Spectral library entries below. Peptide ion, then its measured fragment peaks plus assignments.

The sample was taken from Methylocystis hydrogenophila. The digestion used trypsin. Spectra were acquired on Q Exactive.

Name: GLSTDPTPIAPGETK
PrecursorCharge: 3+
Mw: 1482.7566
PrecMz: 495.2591
(110.072 4),
(115.087 2),
(116.071 3) (y(2)-NH3++),
(120.081 2),
(129.103 9) (y(1)-H2O),
(130.065 2),
(130.086 4) (y(1)-NH3),
(143.082 3),
(143.118 100) (a(2)),
(147.113 5) (y(1)),
(153.102 3) (b(2)-H2O),
(155.082 5) (int(PG)),
(157.134 2) (int(IA-CO)),
(159.092 5),
(161.092 3) (int(ST-CO)),
(169.098 3) (int(AP)),
(170.060 2),
(171.077 10) (int(ST-H2O)),
(171.113 31) (b(2)),
(175.119 4),
(181.097 5) (int(PT-H2O)),
(183.149 19) (int(PI-CO)),
(185.129 2) (int(IA)),
(187.108 3),
(189.088 4) (int(ST)),
(199.107 8) (int(PT)),
(209.092 5),
(211.144 8) (int(PI)),
(213.087 3) (int(DP)),
(213.123 2),
(230.150 5) (a(3)),
(248.160 9) (y(2)),
(258.146 4) (b(3)),
(259.093 3),
(266.143 12) (y(5)++),
(268.093 2),
(282.181 6) (int(PIA)),
(284.124 5) (int(PGE)),
(285.087 4),
(286.103 10) (int(STD-H2O)),
(301.187 7),
(302.110 3),
(302.141 4),
(304.115 7) (int(STD)),
(304.656 4),
(314.133 4) (int(TDP)),
(317.193 3),
(322.176 3),
(323.173 3),
(341.183 5) (b(4)-H2O),
(353.182 5),
(355.162 2) (int(APGE)),
(359.191 2) (b(4)),
(367.180 5),
(385.172 4) (int(PGET)),
(393.214 2),
(397.724 16) (y(8)-H2O++),
(406.729 15) (y(8)++),
(416.213 5) (y(4)-H2O),
(430.276 3),
(434.225 3) (y(4)),
(438.196 5),
(439.243 2),
(448.247 9) (y(9)-H2O++),
(456.207 10) (b(5)-H2O),
(457.203 3),
(462.243 7),
(474.214 5),
(488.245 6),
(502.215 2),
(513.267 34) (y(5)-H2O),
(531.278 37) (y(5)),
(553.260 2) (b(6)-H2O),
(566.296 3),
(583.308 3),
(584.305 23) (y(6)-H2O),
(589.295 3),
(602.313 22) (y(6)),
(616.338 4),
(617.344 7),
(636.299 4),
(648.332 3) (y(13)-H2O++),
(654.312 8) (b(7)-H2O),
(659.398 2),
(660.402 3),
(672.320 6) (b(7)),
(687.393 3),
(688.388 9),
(697.388 5) (y(7)-H2O),
(715.399 7) (y(7)),
(730.429 4),
(774.455 3),
(794.440 24) (y(8)-H2O),
(803.384 3),
(806.403 2),
(812.451 18) (y(8)),
(889.484 4),
(895.491 3) (y(9)-H2O),
(923.485 12),
(992.541 9) (y(10)-H2O)
END
Chance of being right: 99%

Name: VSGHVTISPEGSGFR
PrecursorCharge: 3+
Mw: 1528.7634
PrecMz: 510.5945
(110.072 10) (imm(H)),
(120.081 6) (imm(F)),
(129.066 3),
(129.102 6),
(130.086 3),
(131.081 3),
(136.075 3),
(143.118 4),
(147.113 3),
(157.097 7) (int(SP-CO)),
(158.092 3) (y(1)-NH3),
(159.092 2),
(159.113 5) (a(2)),
(169.133 4),
(171.113 3),
(173.092 3),
(175.119 16) (y(1)),
(185.092 9) (int(SP)),
(187.108 4) (b(2)),
(187.144 19) (int(TI-CO)),
(195.089 5) (int(GH)),
(197.128 3) (int(TI-H2O)),
(199.108 21) (int(PE-CO)),
(199.181 5),
(201.087 5),
(201.124 3) (int(VT)),
(215.139 5) (int(TI)),
(227.103 21) (int(PE)),
(237.136 3) (int(HV)),
(282.119 8) (int(SGH)),
(284.124 4) (int(PEG)),
(294.155 4) (int(GHV)),
(296.195 3),
(322.188 3) (y(2)),
(324.192 3),
(333.701 7),
(353.192 9) (a(4)),
(362.180 3) (y(3)-NH3),
(366.177 12) (y(7)-H2O++),
(375.182 78) (y(7)++),
(379.209 9) (y(3)),
(381.188 25) (b(4)),
(382.204 5) (b(8)-H2O++),
(383.192 3),
(388.687 3),
(389.208 6),
(391.215 4) (b(8)++),
(397.703 3),
(398.244 3),
(409.230 10),
(418.698 8) (y(8)++),
(429.202 3),
(439.739 6) (b(9)++),
(452.262 7) (a(5)),
(464.224 6),
(466.240 11) (y(4)),
(477.203 5),
(480.256 22) (b(5)),
(482.228 11),
(505.250 3) (y(5)-H2O),
(506.239 3) (y(5)-NH3),
(522.316 7),
(523.262 100) (y(5)),
(537.278 4),
(545.311 2),
(553.311 3) (a(6)),
(563.294 16) (b(6)-H2O),
(577.309 10),
(581.300 25) (b(6)),
(595.320 8),
(621.383 3),
(634.293 16) (y(6)-H2O),
(650.326 5),
(652.304 58) (y(6)),
(664.341 9),
(668.335 3),
(676.378 14) (b(7)-H2O),
(679.367 5),
(680.361 4),
(682.351 11),
(692.340 3),
(694.388 12) (b(7)),
(708.416 10),
(713.338 4),
(731.345 5) (y(7)-H2O),
(732.335 3) (y(7)-NH3),
(742.387 4),
(745.399 4),
(749.357 62) (y(7)),
(751.374 4),
(753.433 3),
(763.410 24) (b(8)-H2O),
(777.408 13),
(781.419 16) (b(8)),
(794.381 6),
(806.387 10),
(821.512 3),
(828.454 3),
(836.391 10) (y(8)),
(1050.519 2) (y(10))
END
Chance of being right: 99%

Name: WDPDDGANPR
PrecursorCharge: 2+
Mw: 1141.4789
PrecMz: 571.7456
(84.045 6),
(84.081 4),
(86.097 15),
(101.071 6),
(102.056 3),
(110.072 2),
(129.066 6),
(129.102 9),
(130.065 30),
(130.086 8),
(132.081 3),
(136.076 2),
(147.113 18),
(157.098 5),
(159.092 24) (imm(W)),
(170.060 10),
(170.117 1),
(174.124 5),
(175.119 5) (y(1)),
(185.092 9),
(185.165 3),
(186.087 7),
(197.129 19),
(202.086 15),
(213.087 12),
(214.098 7),
(215.139 100),
(225.123 11),
(230.114 5),
(242.150 2),
(243.134 46),
(255.145 4) (y(2)-NH3),
(256.108 1),
(257.092 5),
(257.161 8),
(258.145 10),
(269.124 1),
(272.172 13) (y(2)),
(274.119 6) (a(2)),
(275.171 13),
(285.087 39),
(285.155 8),
(296.197 5),
(302.113 14) (b(2)),
(324.191 11),
(328.115 7) (int(DPD)),
(342.203 2),
(343.198 1),
(364.209 5),
(369.186 1) (y(3)-NH3),
(373.214 4),
(381.213 2),
(384.205 1),
(386.213 6) (y(3)),
(388.256 9),
(392.719 3),
(393.211 3),
(397.183 1),
(398.239 2),
(412.190 6) (y(8)-H2O++),
(415.193 2),
(421.193 87) (y(8)++),
(442.253 4),
(442.746 2),
(451.257 9),
(457.252 4) (y(4)),
(461.189 1),
(471.255 1),
(478.707 3) (y(9)++),
(479.215 1),
(499.286 4),
(511.251 2),
(514.273 29) (y(5)),
(516.315 7),
(528.277 5),
(543.299 3),
(563.235 5) (precursor-NH3++),
(592.304 2),
(600.340 1),
(610.326 3),
(617.361 28),
(627.343 5),
(629.300 29) (y(6)),
(639.299 2),
(726.322 1) (y(7)-H2O),
(728.391 4),
(738.376 2),
(744.326 33) (y(7)),
(745.441 9),
(754.312 1),
(755.404 1),
(784.433 5),
(785.413 11),
(802.441 87),
(841.379 84) (y(8)),
(883.506 1),
(884.486 4),
(901.510 60),
(956.407 9) (y(9)),
(1028.403 1)
END
Chance of being right: 99%

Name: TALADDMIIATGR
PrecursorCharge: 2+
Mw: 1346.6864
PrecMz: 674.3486
(101.071 10),
(102.056 4),
(104.054 3) (imm(M)),
(110.072 14),
(120.081 12),
(129.066 6),
(129.102 7),
(130.065 4),
(136.076 8),
(143.119 3),
(145.097 53) (a(2)),
(147.113 4),
(157.134 21) (int(AL-CO)),
(158.093 3) (y(1)-NH3),
(159.092 14),
(171.114 3),
(173.092 100) (b(2)),
(175.119 23) (y(1)),
(183.150 3),
(185.129 19) (int(AL)),
(186.088 3),
(187.072 3) (int(AD)),
(187.109 3),
(187.145 3),
(196.144 11),
(197.129 11),
(201.123 10),
(214.155 26),
(215.140 2),
(224.139 5),
(225.124 3),
(226.120 3),
(229.119 3),
(232.140 11) (y(2)),
(240.135 3),
(241.155 14),
(242.150 12),
(268.165 5) (b(3)-H2O),
(286.176 48) (b(3)),
(295.177 9),
(296.160 4),
(300.156 10) (int(LAD)),
(302.100 4) (int(ADD)),
(313.187 12),
(333.188 16) (y(3)),
(346.184 9),
(357.214 7) (b(4)),
(360.161 3) (int(DMI)),
(362.104 3) (int(DDM)),
(381.252 4),
(404.225 39) (y(4)),
(407.221 3),
(408.261 3),
(409.248 3),
(415.182 8) (int(LADD)),
(432.222 3),
(433.141 4) (int(ADDM)),
(459.270 5),
(470.225 4),
(475.184 4) (int(DDMI)),
(478.268 3),
(496.279 4),
(515.299 5),
(517.309 54) (y(5)),
(530.306 8),
(546.220 9),
(569.261 5) (b(6)-H2O),
(577.275 5),
(587.274 4),
(601.342 11),
(617.303 14),
(630.394 35) (y(6)),
(642.308 3),
(659.314 4),
(665.367 17),
(672.379 16),
(700.289 4),
(718.306 5) (b(7)),
(724.344 8),
(730.389 5),
(761.435 30) (y(7)),
(801.419 4),
(813.417 3),
(813.858 6),
(831.401 3),
(835.444 18),
(837.431 4),
(876.460 37) (y(8)),
(891.906 12),
(922.474 30),
(954.460 3),
(973.477 3) (y(9)-H2O),
(991.487 82) (y(9)),
(1035.563 13),
(1045.514 3),
(1047.514 2),
(1062.525 97) (y(10)),
(1068.506 3),
(1106.597 32),
(1175.608 33) (y(11))
END
Chance of being right: 99%